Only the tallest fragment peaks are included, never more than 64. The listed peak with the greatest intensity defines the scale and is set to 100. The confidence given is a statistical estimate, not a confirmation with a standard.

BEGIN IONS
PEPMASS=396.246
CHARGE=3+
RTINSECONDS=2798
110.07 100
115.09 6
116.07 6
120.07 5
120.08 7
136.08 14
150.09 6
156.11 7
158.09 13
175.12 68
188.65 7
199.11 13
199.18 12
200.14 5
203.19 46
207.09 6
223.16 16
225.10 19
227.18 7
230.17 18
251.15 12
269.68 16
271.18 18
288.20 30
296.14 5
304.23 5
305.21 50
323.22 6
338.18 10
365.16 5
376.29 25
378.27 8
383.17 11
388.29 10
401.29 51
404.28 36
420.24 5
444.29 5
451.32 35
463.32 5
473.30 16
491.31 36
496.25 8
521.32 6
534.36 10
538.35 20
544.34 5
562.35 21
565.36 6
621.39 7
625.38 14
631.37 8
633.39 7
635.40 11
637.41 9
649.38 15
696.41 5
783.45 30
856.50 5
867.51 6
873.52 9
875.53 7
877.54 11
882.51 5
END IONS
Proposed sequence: [+304.2071]-VSASHIIR, probability 0.99
Molecular formula: C46[13C]7H92N14[15N]2O14; Cleavages seen: 7 of 7; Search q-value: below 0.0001; Order not shown by the fragments: none
Marked peaks: 110.07 is imm. H, 175.12 is y1, 401.29 is y3, 305.21 is tag ion, 404.28 is b1, 491.31 is b2, 288.20 is y2, 783.45 is y7, 376.29 is a1, 562.35 is b3, 538.35 is y4, 225.10 is internal SH, 271.18 is y2-NH3, 473.30 is b2-H2O, 223.16 is internal HI-CO, 269.68 is y4^2+, 649.38 is b4, 625.38 is y5, 158.09 is y1-NH3, 199.18 is internal II-CO, 251.15 is internal HI, 383.17 is internal SASH, 338.18 is internal SHI, 534.36 is a3, 631.37 is b4-H2O, 621.39 is a4, 227.18 is internal II, 207.09 is internal SH-H2O, 521.32 is y4-NH3, 296.14 is internal ASH, 544.34 is b3-H2O, 463.32 is a2, 696.41 is y6

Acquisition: The sample was sourced from Mus musculus. Digest: trypsin. Instrument | Orbitrap Fusion Lumos.